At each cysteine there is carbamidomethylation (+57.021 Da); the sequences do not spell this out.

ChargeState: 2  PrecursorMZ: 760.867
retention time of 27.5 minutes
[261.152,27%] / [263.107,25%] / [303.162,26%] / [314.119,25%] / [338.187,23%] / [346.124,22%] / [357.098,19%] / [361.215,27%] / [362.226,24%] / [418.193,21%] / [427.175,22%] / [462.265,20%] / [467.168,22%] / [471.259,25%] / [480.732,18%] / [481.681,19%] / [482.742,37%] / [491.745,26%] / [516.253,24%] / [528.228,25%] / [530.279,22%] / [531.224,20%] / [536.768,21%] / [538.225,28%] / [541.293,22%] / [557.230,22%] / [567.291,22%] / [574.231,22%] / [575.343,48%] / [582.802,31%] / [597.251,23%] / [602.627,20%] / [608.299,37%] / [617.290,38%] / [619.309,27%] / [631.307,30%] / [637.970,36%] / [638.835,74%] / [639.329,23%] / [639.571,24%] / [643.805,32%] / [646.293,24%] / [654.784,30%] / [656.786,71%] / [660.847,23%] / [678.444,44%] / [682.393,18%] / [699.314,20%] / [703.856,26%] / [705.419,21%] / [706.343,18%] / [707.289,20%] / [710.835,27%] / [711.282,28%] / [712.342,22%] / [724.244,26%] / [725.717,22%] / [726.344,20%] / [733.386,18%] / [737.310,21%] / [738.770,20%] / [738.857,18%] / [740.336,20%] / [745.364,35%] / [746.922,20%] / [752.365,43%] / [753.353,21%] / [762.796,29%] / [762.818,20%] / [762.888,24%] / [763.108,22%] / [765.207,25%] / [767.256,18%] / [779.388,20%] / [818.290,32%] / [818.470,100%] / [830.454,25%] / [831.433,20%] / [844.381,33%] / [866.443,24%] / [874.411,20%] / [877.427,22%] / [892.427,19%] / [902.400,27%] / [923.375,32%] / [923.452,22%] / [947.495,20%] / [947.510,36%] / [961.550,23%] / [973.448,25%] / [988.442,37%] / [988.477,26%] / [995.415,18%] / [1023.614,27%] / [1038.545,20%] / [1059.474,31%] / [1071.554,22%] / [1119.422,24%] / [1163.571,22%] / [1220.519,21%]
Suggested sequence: DELSEEDKLTVSR, 0.99
Calculated monoisotopic mass: 1519.7366 Da | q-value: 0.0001 | Observed mass: 1519.719 Da | Specificity: one end was not made by the enzyme
Annotation: 361.215: y3 | 462.265: y4 | 575.343: y5 | 818.470: y7 | 947.510: y8 | 1163.571: y10 | 638.835: y11^2 | 574.231: b5 | 818.290: b7 | 1059.474: b9 | 427.175: b4-H2O | 752.365: precursor-NH3^2

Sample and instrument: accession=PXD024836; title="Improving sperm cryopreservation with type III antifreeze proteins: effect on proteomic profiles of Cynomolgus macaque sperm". Recorded for this sample: organism: Macaca fascicularis; material: sperm. Digestion enzyme: trypsin. The instrument in this experiment was timsTOF Pro.